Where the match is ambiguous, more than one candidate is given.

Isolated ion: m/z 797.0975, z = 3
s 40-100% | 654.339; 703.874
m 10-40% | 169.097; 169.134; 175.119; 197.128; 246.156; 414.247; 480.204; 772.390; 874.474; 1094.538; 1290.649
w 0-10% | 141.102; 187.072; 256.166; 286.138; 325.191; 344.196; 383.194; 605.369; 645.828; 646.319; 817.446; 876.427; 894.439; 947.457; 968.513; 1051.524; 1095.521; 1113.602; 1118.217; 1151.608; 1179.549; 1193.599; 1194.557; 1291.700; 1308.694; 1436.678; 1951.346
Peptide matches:
* KVQETGEPVITIGYGPDFAVLR (very likely)
Modified residues: none; Molecular formula: C109H173N27O33; Theoretical neutral mass: 2388.2689 Da; Precursor error: +0.7 ppm
Assignments:
- 175.119: y1
- 605.369: y5
- 817.446: y7
- 874.474: y8
- 1308.694: y12
- 772.390: b7
- 968.513: b9
- 1051.524: b20²⁺

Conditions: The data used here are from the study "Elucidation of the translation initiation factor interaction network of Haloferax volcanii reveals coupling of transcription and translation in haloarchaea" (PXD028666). Derived from Haloferax volcanii. Experimental condition: material: cytoplasmic extract, nickel affinity eluate; extract: His6-tag co-affinity isolation, tryptic digest. Proteolysis: trypsin. Instrument: LTQ Orbitrap Velos (fragmentation by HCD).